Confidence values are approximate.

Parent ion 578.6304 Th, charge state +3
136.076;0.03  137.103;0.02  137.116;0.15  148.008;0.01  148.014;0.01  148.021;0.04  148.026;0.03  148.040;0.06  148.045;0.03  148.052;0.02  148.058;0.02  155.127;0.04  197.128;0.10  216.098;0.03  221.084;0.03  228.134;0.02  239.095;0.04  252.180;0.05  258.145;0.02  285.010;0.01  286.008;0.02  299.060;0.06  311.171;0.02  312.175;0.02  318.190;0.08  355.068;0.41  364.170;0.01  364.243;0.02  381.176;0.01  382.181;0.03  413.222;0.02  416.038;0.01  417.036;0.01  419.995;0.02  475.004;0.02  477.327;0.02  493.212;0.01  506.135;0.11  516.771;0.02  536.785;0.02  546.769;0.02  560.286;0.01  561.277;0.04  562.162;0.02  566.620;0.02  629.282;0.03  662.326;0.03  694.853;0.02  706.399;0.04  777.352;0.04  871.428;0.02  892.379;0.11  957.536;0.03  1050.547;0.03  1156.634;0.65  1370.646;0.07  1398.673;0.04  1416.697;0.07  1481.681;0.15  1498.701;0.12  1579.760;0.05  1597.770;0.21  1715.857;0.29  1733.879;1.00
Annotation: 155.127 is y1, 318.190 is y2, 561.277 is y4, 662.326 is y5, 777.352 is y6, 892.379 is y7, 629.282 is y10^2, 1370.646 is y11, 1498.701 is y12, 1597.770 is y13, 364.243 is b3, 477.327 is b4, 706.399 is b6, 957.536 is b8, 536.785 is b9^2, 1416.697 is b12, 1579.760 is b13, 137.116 is y1-H2O, 1481.681 is y12-NH3, 1398.673 is b12-H2O, 1733.879 is precursor, 136.076 is imm. Y
Best match: K[+8.0142]VQINDK[+8.0142]DDTNEYK[+8.0142]
Conf.: 99%
Calculated monoisotopic mass: 1732.8694 Da
Mass error: -0.0 ppm
Intensity explained: 49%
Bond coverage: 11 of 13
Protein: Son of sevenless homolog 1 (SOS1, Q07889)
Position in protein: 498-511
Precursor neutral mass: 1732.869 Da
Residues the ladder does not order: N5-D6, N11-E12

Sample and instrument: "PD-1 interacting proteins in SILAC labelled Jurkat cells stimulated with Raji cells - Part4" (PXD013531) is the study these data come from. The specimen is from Homo sapiens. The sample: strain: Jurkat T cells with heavy-labelled Raji B cells; material: PD-1-OST affinity-purified complexes from cell lysate; extract: Strep-Tactin affinity purification. The peptides result from digestion with trypsin. Acquisition instrument: Orbitrap Fusion Lumos. Charge deconvolution was applied to those fragments whose charge was readable.